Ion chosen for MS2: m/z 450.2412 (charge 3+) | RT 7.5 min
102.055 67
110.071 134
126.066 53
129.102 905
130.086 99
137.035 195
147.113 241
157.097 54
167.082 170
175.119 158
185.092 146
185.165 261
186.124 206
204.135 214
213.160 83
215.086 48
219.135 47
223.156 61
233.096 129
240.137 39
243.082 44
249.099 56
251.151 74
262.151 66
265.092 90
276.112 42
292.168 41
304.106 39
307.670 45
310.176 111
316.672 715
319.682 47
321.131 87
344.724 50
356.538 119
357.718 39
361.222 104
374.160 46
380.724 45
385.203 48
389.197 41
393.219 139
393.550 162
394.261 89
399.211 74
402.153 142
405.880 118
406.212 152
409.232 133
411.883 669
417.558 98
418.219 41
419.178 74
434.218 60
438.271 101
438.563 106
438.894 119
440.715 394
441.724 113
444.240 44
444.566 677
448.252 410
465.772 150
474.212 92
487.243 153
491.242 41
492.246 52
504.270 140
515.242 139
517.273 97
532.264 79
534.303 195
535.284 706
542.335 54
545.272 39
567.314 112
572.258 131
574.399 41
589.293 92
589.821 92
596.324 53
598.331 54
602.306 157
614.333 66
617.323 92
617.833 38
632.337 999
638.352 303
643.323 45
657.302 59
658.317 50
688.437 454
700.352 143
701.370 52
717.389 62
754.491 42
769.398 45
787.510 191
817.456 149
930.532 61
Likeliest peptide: H[Oxidation]QHIGKPSSVSR - 0.70; alternatively H[Oxidation]QHLGKPSSVSR - 0.15; alternatively another sequence or form - 0.15
I/L variants: identical fragment masses.
Fragment assignments under the best match: 110.071 Imm-H, 126.066 a1, 157.097 internal-PS-CO, 167.082 internal-PS-H2O, 175.119 y1, 185.092 internal-PS, 186.124 internal-GK, 223.156 internal-HI-CO, 251.151 internal-HI, 262.151 y2, 265.092 b2-NH3, 307.670 y6-H2O++, 316.672 y6++, 356.538 y10+++, 361.222 y3, 380.724 y7++, 399.211 b7-NH3++, 402.153 b3-NH3, 409.232 y8++, 419.178 b3, 444.240 precursor-H2O+++, 444.566 precursor-NH3+++, 448.252 y4, 465.772 y9++, 504.270 a4, 515.242 b4-NH3, 517.273 y5-H2O, 532.264 b4, 534.303 y10++, 535.284 y5, 572.258 b5-NH3, 589.293 b5, 589.821 y11-NH3++, 598.331 y11++, 614.333 y6-H2O, 632.337 y6, 700.352 b6-NH3, 717.389 b6, 817.456 y8, 930.532 y9

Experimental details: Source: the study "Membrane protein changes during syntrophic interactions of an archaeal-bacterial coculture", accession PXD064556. The study's record names Nitratidesulfovibrio vulgaris str. Hildenborough and Methanococcus maripaludis S2. Experimental condition: treatment: monoculture; material: whole cells; medium: CCMA medium, anaerobic, 37 °C; time: stationary phase. The peptides come from proteins digested with trypsin. Mass spectrometer: Orbitrap Exploris 480. Fragmentation method: HCD.